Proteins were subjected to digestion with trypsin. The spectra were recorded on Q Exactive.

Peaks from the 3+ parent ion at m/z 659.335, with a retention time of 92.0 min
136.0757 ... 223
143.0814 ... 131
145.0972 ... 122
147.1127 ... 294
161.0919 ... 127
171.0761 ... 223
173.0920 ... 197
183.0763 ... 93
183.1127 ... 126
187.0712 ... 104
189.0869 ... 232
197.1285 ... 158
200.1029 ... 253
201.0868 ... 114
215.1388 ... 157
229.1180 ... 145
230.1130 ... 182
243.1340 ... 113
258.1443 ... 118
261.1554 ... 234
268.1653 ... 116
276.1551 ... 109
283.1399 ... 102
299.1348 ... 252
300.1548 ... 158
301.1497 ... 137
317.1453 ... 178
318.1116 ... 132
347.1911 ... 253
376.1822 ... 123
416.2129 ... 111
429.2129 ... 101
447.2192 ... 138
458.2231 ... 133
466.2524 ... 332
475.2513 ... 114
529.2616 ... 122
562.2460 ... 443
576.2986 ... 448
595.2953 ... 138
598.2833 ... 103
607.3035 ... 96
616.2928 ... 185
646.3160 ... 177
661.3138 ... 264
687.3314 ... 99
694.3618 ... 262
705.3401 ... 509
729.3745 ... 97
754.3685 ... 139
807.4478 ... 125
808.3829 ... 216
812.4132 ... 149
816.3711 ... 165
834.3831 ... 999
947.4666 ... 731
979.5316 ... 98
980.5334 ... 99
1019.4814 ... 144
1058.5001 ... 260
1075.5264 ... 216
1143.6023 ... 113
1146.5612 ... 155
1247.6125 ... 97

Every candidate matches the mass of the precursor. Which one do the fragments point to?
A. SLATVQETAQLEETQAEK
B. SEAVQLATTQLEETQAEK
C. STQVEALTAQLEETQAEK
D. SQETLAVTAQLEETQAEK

C, i.e. STQVEALTAQLEETQAEK. Matched b and y ions: 12 for A, 9 for B, 16 for C and 12 for D.

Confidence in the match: 99%
Annotated peaks: 145.0972 internal TA-CO, 147.1127 y1, 161.0919 a2, 171.0761 b2-H2O, 173.0920 internal TA, 183.0763 internal EA-H2O, 189.0869 b2, 197.1285 internal LT-H2O, 200.1029 internal AQ, 201.0868 internal EA, 215.1388 internal LT, 229.1180 internal VE, 230.1130 internal TQ, 243.1340 internal LE, 258.1443 y2-H2O, 276.1551 y2, 283.1399 internal TAQ-H2O, 299.1348 b3-H2O, 300.1548 internal VEA, 301.1497 internal TAQ, 317.1453 b3, 347.1911 y3, 416.2129 b4, 458.2231 y4-NH3, 475.2513 y4, 529.2616 y9-H2O^2, 576.2986 y5, 598.2833 b6-H2O, 616.2928 b6, 687.3314 y6-H2O, 705.3401 y6, 729.3745 b7, 812.4132 b8-H2O, 816.3711 y7-H2O, 834.3831 y7, 947.4666 y8, 1058.5001 y9-NH3, 1075.5264 y9, 1146.5612 y10, 1247.6125 y11